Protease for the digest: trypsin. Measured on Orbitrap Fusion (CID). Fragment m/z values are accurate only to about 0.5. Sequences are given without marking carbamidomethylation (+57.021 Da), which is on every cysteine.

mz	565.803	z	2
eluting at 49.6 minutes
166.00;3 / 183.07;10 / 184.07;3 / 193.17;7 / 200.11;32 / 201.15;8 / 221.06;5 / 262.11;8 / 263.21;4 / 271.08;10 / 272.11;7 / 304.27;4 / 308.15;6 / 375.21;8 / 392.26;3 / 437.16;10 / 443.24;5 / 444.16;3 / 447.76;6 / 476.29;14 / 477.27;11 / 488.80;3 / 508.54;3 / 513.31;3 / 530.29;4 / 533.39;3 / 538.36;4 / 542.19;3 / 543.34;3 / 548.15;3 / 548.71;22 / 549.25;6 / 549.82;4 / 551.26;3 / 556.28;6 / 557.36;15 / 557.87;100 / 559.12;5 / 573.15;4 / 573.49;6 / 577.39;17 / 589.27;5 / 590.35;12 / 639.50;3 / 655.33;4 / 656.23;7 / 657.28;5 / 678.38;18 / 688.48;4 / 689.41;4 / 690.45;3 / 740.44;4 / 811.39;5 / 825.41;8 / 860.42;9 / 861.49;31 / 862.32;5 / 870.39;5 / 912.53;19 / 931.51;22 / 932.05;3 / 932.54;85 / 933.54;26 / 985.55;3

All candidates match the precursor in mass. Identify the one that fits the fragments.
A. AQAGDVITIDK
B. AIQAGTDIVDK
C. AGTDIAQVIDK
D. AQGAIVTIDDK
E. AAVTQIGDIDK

Answer: A
Ion matches (b and y): 13 for A, 6 for B, 4 for C, 5 for D and 3 for E.

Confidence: very strong, 99%
Assigned peaks: 200.11 = b2, 931.51 = y9, 476.29 = y4, 271.08 = b3, 183.07 = b2-NH3, 860.42 = y8, 262.11 = y2, 375.21 = y3, 589.27 = y5, 443.24 = b5, 530.29 = y10++, 655.33 = b7, 688.48 = y6, 542.19 = b6